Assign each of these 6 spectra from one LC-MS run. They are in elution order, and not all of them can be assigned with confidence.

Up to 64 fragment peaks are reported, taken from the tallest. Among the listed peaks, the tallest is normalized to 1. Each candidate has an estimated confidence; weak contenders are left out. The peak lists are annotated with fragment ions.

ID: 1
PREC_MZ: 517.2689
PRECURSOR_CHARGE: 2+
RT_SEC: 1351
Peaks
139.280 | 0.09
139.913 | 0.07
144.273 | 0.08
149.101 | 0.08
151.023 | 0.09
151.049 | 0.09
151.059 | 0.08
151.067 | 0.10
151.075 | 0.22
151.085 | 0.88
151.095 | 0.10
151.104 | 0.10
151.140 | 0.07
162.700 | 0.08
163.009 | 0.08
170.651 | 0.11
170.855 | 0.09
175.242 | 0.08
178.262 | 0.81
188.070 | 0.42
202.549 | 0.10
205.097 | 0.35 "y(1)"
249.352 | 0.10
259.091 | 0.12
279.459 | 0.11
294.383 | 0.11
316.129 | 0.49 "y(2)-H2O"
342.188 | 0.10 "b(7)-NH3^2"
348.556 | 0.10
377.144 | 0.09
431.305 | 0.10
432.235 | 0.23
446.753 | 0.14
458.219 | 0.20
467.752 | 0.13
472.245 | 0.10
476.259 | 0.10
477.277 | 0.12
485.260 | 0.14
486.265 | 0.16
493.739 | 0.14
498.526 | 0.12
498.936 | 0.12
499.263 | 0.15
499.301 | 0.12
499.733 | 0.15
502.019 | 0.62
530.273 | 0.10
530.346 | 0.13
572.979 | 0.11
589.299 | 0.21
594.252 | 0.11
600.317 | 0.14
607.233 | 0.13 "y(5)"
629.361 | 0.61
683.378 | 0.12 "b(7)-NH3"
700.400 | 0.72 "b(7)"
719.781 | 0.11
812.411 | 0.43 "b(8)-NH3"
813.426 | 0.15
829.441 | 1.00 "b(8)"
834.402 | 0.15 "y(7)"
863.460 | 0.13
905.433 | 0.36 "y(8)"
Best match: KAKVTGDEW
Estimated confidence: 95%
PTMs: none
Elemental formula: C46H72N12O15
Precursor mass error: -0.7 ppm

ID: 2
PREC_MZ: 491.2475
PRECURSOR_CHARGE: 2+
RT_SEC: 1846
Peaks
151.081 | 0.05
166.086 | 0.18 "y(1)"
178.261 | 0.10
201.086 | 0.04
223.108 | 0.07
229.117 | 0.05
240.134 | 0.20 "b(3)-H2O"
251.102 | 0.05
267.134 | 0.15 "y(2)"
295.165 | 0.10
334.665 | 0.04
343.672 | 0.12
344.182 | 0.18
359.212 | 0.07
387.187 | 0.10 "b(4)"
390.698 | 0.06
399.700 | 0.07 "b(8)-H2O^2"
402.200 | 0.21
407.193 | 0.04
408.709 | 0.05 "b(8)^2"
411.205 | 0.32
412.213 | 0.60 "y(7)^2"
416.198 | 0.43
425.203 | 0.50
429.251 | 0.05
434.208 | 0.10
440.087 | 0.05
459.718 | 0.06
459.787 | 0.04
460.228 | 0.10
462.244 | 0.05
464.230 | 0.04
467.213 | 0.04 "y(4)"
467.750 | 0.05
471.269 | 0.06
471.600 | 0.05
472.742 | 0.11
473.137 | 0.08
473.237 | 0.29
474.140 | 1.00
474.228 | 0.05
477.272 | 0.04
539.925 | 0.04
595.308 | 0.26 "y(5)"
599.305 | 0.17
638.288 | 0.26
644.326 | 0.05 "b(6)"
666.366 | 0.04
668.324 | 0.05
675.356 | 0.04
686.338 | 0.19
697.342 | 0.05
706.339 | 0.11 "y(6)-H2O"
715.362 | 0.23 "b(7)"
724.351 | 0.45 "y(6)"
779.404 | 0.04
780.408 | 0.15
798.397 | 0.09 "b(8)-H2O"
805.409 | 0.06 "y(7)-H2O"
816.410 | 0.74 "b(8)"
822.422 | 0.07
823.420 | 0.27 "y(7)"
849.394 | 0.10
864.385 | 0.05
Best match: GTVEKEATF
Estimated confidence: 99%
PTMs: none
Elemental formula: C43H68N10O16
Precursor mass error: -1.0 ppm

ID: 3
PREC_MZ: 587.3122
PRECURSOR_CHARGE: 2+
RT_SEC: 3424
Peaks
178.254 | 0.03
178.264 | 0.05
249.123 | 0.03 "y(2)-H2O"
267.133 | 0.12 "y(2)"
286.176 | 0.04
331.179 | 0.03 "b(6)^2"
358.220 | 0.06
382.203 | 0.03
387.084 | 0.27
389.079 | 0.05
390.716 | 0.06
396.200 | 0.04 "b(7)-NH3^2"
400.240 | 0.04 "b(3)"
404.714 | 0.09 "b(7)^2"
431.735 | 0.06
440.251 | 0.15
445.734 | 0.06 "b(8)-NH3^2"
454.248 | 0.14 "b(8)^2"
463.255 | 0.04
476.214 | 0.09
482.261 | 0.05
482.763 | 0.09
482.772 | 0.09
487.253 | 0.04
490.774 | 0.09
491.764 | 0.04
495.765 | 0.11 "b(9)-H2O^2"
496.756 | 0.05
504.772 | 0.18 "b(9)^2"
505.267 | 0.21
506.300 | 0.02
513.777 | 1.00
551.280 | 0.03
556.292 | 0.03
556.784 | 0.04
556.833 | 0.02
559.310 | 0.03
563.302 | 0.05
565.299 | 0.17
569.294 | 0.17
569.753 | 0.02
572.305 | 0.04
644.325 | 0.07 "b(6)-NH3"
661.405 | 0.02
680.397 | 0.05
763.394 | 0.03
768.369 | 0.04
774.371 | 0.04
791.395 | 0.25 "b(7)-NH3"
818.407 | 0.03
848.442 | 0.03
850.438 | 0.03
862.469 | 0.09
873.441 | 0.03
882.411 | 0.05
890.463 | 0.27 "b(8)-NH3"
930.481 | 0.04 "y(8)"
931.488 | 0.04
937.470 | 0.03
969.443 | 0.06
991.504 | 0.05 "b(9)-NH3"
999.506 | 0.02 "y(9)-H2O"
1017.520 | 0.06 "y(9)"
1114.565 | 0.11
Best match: RSRGFGFVTF
Estimated confidence: 99%
PTMs: none
Elemental formula: C55H80N16O13
Precursor mass error: +0.7 ppm

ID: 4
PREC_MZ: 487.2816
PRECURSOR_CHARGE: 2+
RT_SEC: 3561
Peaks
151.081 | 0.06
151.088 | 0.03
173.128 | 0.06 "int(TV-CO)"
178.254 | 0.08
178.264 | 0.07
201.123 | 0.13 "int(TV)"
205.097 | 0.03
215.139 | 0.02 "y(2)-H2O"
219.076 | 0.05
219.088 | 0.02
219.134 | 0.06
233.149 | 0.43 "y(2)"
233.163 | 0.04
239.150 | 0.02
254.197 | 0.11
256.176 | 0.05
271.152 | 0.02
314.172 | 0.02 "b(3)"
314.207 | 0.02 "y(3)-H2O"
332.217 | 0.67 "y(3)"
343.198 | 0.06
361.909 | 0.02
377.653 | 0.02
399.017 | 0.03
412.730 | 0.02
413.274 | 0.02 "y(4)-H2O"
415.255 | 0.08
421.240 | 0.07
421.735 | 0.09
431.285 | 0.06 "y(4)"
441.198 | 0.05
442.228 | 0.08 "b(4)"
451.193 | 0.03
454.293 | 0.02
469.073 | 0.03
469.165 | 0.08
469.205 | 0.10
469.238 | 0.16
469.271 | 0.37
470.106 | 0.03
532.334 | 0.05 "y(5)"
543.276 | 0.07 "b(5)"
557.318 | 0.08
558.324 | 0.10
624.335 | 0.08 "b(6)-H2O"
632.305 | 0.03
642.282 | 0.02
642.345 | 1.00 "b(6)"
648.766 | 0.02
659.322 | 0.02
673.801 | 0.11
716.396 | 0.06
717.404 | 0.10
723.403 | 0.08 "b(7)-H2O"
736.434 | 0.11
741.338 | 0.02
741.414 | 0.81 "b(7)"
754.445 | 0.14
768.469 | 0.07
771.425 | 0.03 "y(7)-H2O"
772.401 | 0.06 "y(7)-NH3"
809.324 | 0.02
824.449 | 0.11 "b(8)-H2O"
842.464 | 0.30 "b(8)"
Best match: IAEQTVVTL
Estimated confidence: 99%
PTMs: none
Elemental formula: C43H76N10O15
Precursor mass error: -0.5 ppm

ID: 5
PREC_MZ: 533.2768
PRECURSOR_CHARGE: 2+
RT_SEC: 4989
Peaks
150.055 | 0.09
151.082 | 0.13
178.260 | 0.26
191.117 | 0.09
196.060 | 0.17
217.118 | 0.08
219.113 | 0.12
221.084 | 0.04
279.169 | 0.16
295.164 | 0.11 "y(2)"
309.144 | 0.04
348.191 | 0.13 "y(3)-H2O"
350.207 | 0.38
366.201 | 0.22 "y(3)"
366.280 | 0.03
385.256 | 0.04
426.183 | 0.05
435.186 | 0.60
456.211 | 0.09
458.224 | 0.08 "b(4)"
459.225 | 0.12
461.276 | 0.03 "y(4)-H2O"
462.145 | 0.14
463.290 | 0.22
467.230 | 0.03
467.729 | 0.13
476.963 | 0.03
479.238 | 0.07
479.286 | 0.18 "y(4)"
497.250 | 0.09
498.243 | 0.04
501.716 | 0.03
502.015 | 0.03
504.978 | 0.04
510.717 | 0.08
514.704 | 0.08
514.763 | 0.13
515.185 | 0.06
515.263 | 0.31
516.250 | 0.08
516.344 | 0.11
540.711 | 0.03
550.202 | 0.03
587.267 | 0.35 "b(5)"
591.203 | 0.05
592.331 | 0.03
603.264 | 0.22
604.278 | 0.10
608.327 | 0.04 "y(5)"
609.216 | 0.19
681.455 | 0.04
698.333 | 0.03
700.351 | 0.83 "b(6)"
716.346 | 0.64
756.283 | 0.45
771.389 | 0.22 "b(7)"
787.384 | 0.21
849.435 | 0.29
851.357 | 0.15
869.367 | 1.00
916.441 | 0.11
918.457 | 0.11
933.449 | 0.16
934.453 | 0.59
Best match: ETVQELAIY
Estimated confidence: 65%
Other possibilities: TEGVAESLFL (15%)

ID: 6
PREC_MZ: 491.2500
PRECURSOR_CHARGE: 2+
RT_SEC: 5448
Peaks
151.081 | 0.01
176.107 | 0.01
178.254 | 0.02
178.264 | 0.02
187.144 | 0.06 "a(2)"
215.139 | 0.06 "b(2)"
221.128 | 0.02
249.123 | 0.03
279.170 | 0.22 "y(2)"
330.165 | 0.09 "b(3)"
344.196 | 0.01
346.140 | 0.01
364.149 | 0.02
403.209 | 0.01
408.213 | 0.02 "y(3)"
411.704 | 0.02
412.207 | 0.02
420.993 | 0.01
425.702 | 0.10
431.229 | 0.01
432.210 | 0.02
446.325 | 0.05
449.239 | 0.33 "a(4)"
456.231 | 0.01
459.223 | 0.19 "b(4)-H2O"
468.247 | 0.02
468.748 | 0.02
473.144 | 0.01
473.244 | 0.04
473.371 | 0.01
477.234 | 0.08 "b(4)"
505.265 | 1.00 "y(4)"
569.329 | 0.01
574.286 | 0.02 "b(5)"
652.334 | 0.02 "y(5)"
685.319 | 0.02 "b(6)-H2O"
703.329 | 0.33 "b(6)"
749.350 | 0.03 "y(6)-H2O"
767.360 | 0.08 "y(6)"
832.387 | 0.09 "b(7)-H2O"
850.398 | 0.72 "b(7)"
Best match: TIDFPEFL
Estimated confidence: 99%
PTMs: none
Elemental formula: C48H68N8O14
Precursor mass error: -0.1 ppm

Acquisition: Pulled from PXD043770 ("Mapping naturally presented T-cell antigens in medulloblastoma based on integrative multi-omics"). The sample material stems from Homo sapiens. Sample details: material: brain tumor tissue; clinical group: medulloblastoma; extract: HLA class I immunoprecipitation (W6/32). The peptides were measured without protease digestion. The fragmentation method was CID, and the measurements were made on Orbitrap Fusion Lumos.